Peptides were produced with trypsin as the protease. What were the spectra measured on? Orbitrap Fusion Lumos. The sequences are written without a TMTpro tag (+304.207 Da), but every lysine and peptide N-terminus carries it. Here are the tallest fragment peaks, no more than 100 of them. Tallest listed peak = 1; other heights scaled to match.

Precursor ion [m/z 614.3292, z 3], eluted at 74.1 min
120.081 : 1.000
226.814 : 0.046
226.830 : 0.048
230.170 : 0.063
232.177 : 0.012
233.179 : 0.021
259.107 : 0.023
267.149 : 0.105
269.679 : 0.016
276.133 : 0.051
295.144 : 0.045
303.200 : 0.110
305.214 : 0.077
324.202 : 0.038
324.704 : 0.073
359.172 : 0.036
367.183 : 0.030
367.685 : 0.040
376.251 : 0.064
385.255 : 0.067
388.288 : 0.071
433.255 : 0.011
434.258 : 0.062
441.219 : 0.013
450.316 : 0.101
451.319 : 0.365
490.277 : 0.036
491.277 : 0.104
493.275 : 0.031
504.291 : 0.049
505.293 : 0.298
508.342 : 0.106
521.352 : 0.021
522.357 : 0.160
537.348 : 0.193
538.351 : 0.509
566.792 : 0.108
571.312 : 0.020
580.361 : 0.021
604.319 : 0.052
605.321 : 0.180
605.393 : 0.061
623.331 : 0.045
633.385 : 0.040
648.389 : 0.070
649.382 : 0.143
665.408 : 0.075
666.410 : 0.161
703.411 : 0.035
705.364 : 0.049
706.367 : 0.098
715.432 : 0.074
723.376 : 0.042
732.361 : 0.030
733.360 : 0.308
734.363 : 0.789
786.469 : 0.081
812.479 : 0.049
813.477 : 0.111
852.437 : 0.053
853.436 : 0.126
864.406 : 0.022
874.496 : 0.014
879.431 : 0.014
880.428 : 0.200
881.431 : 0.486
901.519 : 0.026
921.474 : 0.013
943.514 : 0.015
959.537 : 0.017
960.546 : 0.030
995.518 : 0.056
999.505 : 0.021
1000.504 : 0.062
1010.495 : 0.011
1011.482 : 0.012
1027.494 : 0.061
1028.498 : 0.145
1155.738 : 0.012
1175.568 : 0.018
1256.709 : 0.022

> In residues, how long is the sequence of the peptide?
Residues: 10.

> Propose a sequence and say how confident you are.
ADNEFFFQSK
Certainty: high

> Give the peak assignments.
451.319 [y1 +K]; 538.351 [y2 +S]; 269.679 [y2++]; 666.410 [y3 +Q]; 813.477 [y4 +F]; 960.546 [y5 +F]; 733.360 [y9++]; 376.251 [b1 +A]; 491.277 [b2 +D]; 605.321 [b3 +N]; 734.363 [b4 +E]; 881.431 [b5 +F]; 1028.498 [b6 +F]; 1175.568 [b7 +F]; 649.382 [y3-NH3]; 324.704 [y3-H2O++]; 943.514 [y5-NH3]; 864.406 [b5-NH3]; 1010.495 [b6-H2O]; 1011.482 [b6-NH3]; 706.367 [a4]; 853.436 [a5]; 1000.504 [a6]; 267.149 [FF-CO internal]; 276.133 [FQ internal]; 295.144 [FF internal]; 120.081 [imm F]; 305.214 [whole tag]